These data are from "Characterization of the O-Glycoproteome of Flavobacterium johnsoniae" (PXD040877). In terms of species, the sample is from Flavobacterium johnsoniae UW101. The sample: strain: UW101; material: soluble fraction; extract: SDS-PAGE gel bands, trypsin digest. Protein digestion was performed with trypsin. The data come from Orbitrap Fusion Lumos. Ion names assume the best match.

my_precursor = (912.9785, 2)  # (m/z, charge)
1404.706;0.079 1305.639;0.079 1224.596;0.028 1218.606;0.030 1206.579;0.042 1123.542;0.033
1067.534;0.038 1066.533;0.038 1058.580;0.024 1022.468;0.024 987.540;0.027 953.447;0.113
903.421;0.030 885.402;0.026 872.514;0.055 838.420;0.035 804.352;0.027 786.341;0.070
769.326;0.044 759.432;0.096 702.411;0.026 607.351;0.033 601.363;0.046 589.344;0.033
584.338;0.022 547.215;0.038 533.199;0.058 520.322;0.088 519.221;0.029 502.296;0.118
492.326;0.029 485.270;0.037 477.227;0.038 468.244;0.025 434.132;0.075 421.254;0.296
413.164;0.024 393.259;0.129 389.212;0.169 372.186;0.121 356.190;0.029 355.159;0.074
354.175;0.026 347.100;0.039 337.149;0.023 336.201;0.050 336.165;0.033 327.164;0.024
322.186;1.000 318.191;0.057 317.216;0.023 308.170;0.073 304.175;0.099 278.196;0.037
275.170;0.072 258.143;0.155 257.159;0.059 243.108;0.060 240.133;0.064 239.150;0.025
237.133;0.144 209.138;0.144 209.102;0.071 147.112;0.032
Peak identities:
147.112: y1 +K
275.170: y2 +Q
389.212: y3 +N
502.296: y4 +I
601.363: y5 +V
702.411: y6 +T
759.432: y7 +G
872.514: y8 +I
987.540: y9 +D
1058.580: y10 +A
1218.606: y11 +C[Carbamidomethyl]
1305.639: y12 +S
1404.706: y13 +V
322.186: b3 +LAH
421.254: b4 +V
520.322: b5 +V
607.351: b6 +S
838.420: b8 +C[Carbamidomethyl]A
953.447: b9 +D
477.227: b9++
1066.533: b10 +I
1123.542: b11 +G
1224.596: b12 +T
257.159: y2-H2O
258.143: y2-NH3
372.186: y3-NH3
485.270: y4-NH3
584.338: y5-NH3
304.175: b3-H2O
589.344: b6-H2O
1206.579: b12-H2O
393.259: a4
492.326: a5
209.102: internal AH
209.138: internal HV-CO
237.133: internal HV
243.108: internal NQ
308.170: internal AHV
336.201: internal HVV
347.100: internal C[Carbamidomethyl]AD
356.190: internal INQ
434.132: internal SC[Carbamidomethyl]AD
1067.534: b10 iso1
Sequence: LAHVVSC[Carbamidomethyl]ADIGTVINQK (99%)
Modifications: carbamidomethylation on C7
Elemental formula: C78H133N23O25S
Calculated mass: 1823.9564 Da
Matched intensity: 84%
Bonds covered: 14 of 16
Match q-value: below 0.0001
Protein match: Xanthine dehydrogenase, molybdenum binding subunit apoprotein (Fjoh_4200, A5FC64)
Precursor neutral mass: 1823.942 Da